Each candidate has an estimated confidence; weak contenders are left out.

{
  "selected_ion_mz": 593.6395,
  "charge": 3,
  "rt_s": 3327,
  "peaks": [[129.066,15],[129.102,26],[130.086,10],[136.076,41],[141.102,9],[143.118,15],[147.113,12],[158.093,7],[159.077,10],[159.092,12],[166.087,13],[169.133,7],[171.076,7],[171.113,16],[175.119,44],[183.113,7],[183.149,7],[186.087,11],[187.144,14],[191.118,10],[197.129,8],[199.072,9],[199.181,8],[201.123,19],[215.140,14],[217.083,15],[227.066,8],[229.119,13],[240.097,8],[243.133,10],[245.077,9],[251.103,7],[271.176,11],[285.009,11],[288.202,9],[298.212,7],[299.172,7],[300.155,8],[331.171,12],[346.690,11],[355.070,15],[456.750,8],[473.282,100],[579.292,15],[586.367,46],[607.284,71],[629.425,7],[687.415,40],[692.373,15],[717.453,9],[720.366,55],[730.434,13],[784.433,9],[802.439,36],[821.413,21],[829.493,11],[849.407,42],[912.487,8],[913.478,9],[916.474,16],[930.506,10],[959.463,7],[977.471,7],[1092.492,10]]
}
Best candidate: SSRFELEQDTLGQIR
Match probability: 99%
Other candidates: none
Modifications: none
Formula: C75H123N23O27
Precursor mass error: +0.4 ppm
Share of listed intensity explained: 66%
Cleavages seen: 10 of 14
Observed mass: 1777.897 Da
Annotated peaks:
y_1	175.119
y_2	288.202
y_4	473.282
y_5	586.367
y_6	687.415
y_7	802.439
y_8	930.506
b_3	331.171
b_3++	166.087
b_5	607.284
b_6	720.366
b_7	849.407
b_8	977.471
b_9	1092.492
y_1-NH3	158.093
y_2-NH3	271.176
y_7-H2O	784.433
y_8-H2O	912.487
y_8-NH3	913.478
y_8-H2O++	456.750
b_8-H2O	959.463
a_6	692.373
a_7	821.413
internal-LG-CO	143.118
internal-LG	171.113
internal-GQ	186.087
internal-TL-CO	187.144
internal-TL-H2O	197.129
internal-DT-H2O	199.072
internal-TL	215.140
internal-DT	217.083
internal-EL	243.133
internal-LGQ	299.172

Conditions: Peptides were generated by digestion with trypsin. Instrument used: Q Exactive. Fragmentation used: HCD.